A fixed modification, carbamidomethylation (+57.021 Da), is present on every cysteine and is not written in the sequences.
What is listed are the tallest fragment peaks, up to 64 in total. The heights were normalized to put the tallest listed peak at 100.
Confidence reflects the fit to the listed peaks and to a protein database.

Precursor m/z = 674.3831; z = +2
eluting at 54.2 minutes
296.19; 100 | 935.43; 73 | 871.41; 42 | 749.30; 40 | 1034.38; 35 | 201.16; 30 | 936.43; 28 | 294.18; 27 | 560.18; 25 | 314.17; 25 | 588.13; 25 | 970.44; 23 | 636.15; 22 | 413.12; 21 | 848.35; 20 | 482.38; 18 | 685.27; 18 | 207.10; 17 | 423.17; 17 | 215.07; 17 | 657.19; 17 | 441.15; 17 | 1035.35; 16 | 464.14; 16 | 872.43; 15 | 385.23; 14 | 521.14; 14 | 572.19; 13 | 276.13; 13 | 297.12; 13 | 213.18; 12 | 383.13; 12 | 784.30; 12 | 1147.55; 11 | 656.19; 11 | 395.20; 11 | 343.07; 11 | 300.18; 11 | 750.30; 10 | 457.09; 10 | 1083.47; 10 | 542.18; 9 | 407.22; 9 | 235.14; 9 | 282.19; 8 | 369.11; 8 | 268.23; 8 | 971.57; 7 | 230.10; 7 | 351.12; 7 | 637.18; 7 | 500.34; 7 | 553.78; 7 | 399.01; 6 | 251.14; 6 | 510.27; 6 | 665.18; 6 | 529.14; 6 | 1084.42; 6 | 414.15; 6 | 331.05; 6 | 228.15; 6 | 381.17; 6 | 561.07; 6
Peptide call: VTIVSVIDNLM[+15.9949]K (confidence 0.99)
Modifications: oxidation on M11; Calculated monoisotopic mass: 1346.7479 Da; Precursor mass error: +2.7 ppm; Source protein: N-acetyl-gamma-glutamyl-phosphate reductase (argC, P23715); Residues: 305-316; Taxon: Bacillus subtilis
Annotation:
294.18: y_2
407.22: y_3
521.14: y_4
636.15: y_5
749.30: y_6
848.35: y_7
935.43: y_8
1034.38: y_9
1147.55: y_10
201.16: b_2
314.17: b_3
413.12: b_4
500.34: b_5
276.13: y_2-H2O
296.19: b_3-H2O
395.20: b_4-H2O
482.38: b_5-H2O
385.23: a_4
665.18: precursor-H2O++
414.15: b_4 13C
637.18: y_5 13C
750.30: y_6 13C
936.43: y_8 13C
1035.35: y_9 13C

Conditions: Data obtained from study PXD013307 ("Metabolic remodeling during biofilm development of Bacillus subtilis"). The sample originates from Bacillus subtilis subsp. subtilis NCIB 3610 = ATCC 6051 = DSM 10. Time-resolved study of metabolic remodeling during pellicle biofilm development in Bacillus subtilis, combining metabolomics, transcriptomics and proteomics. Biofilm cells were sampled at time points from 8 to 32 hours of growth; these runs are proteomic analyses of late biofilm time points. Experimental condition: strain: NCIB 3610; material: pellicle biofilm cells; time: 32 h. Digest: trypsin. Spectra were acquired by HCD fragmentation. MS2 resolution: low (0.5 m/z tolerance).